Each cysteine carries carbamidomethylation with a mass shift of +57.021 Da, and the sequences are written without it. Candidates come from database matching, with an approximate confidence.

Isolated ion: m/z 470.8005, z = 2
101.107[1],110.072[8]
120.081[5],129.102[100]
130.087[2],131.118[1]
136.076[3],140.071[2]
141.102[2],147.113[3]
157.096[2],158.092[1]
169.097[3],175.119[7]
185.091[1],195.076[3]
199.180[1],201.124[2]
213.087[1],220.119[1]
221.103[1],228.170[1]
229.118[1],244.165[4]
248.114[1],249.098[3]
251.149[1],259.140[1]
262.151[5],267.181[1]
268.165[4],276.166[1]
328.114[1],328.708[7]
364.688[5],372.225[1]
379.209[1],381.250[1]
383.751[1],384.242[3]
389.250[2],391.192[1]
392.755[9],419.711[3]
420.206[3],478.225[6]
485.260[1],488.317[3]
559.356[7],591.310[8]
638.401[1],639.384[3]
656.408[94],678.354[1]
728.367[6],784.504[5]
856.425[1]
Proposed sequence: KRPADLIK
Est. probability: 85%
Mass error: -0.1 ppm
Bond coverage: 4 of 7
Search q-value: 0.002
Taxon: Mus musculus
Assigned peaks: a1 at 101.11 | y1-NH3 at 130.09 | y1 at 147.11 | y6²⁺ at 328.71 | y4 at 488.32 | y5 at 559.36 | y6-H2O at 638.40 | y6-NH3 at 639.38 | y6 at 656.41

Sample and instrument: Source species: Mus musculus. Recorded for this sample: genotype: wild type; material: heart; extract: integral membrane fraction (carbonate-extracted); time: adult. The peptides result from digestion with trypsin.